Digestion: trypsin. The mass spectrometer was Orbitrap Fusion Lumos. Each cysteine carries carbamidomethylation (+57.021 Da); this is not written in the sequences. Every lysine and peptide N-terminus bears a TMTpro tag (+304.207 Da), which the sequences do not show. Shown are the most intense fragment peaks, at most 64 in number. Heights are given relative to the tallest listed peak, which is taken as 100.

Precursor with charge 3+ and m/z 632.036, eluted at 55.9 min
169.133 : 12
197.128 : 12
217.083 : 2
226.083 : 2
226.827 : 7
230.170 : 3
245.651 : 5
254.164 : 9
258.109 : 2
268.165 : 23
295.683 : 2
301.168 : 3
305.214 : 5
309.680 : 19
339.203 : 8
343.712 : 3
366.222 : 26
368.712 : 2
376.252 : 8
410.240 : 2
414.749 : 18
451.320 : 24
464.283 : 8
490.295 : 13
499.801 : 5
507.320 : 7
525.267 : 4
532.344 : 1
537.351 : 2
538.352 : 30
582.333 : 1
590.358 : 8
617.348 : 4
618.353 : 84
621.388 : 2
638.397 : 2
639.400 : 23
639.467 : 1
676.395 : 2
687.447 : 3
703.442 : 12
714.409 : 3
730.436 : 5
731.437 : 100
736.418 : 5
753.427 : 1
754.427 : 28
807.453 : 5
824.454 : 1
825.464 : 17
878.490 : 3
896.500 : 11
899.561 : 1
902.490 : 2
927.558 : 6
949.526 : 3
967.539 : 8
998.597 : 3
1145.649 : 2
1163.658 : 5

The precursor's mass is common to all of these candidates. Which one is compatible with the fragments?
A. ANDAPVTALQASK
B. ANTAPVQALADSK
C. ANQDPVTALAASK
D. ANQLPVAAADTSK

Answer: D, ANQLPVAAADTSK.

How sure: near certain, 99%
Fragment matches: internal PV-CO = 169.13; internal PV = 197.13; internal DT = 217.08; internal AAD = 258.11; internal PVA = 268.17; whole tag = 305.21; internal QLP = 339.20; y4-H2O++ = 368.71; b1 = 376.25; internal PVAAA = 410.24; y1 = 451.32; b2 = 490.30; internal PVAAAD = 525.27; y2 = 538.35; y9++ = 582.33; a3 = 590.36; b3 = 618.35; y3-H2O = 621.39; y3 = 639.40; a4 = 703.44; b4-NH3 = 714.41; b4 = 731.44; y4-H2O = 736.42; y4 = 754.43; y5-H2O = 807.45; y5 = 825.46; y6-H2O = 878.49; y6 = 896.50; a6 = 899.56; b6 = 927.56; y7-H2O = 949.53; y7 = 967.54; b7 = 998.60; y9-H2O = 1145.65; y9 = 1163.66